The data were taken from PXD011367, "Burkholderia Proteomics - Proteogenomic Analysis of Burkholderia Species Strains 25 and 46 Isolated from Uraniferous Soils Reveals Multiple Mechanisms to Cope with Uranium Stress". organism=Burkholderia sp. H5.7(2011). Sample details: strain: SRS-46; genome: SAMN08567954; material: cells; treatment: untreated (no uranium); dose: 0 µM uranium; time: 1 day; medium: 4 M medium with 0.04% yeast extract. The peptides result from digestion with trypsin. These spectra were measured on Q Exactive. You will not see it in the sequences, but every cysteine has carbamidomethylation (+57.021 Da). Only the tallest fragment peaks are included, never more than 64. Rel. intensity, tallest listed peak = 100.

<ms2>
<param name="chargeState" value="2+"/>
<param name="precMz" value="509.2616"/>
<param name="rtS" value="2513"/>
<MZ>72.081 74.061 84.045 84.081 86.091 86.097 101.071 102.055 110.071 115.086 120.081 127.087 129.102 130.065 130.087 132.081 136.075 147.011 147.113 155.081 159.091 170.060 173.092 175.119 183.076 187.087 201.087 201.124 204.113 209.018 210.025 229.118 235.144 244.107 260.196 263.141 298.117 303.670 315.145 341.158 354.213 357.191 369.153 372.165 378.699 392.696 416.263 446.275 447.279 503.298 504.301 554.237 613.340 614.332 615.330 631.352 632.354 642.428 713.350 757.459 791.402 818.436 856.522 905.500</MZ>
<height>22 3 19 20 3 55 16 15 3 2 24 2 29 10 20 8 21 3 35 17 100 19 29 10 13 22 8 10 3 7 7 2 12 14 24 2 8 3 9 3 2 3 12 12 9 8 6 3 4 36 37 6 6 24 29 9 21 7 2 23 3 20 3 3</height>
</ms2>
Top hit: EAWQGWLK
ID confidence: confident
Modifications: none
Chemical formula: C49H68N12O12
Calculated monoisotopic mass: 1016.5080 Da
Mass error: +0.7 ppm
Share of listed intensity explained: 56%
Backbone bonds with an ion: 6 of 7
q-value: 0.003
Neutral mass: 1016.509 Da
Order taken from the database: E1-A2
Annotated peaks: 159.091 is W immonium, 86.097 is L/I immonium, 503.298 is y4, 147.113 is y1, 129.102 is y1-18, 173.092 is a2, 260.196 is y2, 614.332 is y5-17, 130.087 is y1-17, 84.081 is K-17 immonium, 84.045 is E-18 immonium, 101.071 is Q immonium, 102.055 is a1, 244.107 is internal GW, 183.076 is b2-18, 372.165 is internal WQG, 369.153 is b3-18, 631.352 is y5, 315.145 is internal WQ, 201.087 is b2, 554.237 is b5-18, 446.275 is y3, 357.191 is internal GWL